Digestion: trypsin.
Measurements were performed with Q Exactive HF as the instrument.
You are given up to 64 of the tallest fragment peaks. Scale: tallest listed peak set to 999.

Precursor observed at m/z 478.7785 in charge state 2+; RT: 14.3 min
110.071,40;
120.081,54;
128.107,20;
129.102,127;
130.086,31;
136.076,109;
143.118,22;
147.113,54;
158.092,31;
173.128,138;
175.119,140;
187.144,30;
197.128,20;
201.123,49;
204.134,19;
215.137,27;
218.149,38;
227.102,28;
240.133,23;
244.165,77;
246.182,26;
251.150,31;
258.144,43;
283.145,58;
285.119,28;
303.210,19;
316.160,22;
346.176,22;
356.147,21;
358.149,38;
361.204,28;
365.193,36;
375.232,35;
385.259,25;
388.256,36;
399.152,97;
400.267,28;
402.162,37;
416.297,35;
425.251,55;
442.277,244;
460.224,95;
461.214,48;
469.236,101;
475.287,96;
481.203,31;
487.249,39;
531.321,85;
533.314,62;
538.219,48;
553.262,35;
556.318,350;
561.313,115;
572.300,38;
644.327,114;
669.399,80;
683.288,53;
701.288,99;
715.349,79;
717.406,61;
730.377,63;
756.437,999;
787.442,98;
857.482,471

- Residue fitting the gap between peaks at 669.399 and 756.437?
  The two peaks differ by 87.038; this matches serine (S), residue mass 87.032.

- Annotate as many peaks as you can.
  - y1+ +R, 175.119
- y4+ +PGL, 442.277
- y5+ +N, 556.318
- y6+ +I, 669.399
- y7+ +S, 756.437
- y8+ +T, 857.482
- b2+ +VT, 201.123
- y1-NH3+, 158.092
- y4-NH3+, 425.251
- a2+, 173.128

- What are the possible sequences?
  {"VTSINPGLR": "99%"}

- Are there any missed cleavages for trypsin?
  The peptide contains none.

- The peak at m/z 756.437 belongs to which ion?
  mz=756.437; ion=y7+; description=the last 7 residues (SINPGLR), charge 1+

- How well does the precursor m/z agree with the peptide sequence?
  We calculate m/z 478.7798, so the error is -2.7 ppm.

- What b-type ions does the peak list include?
  b2.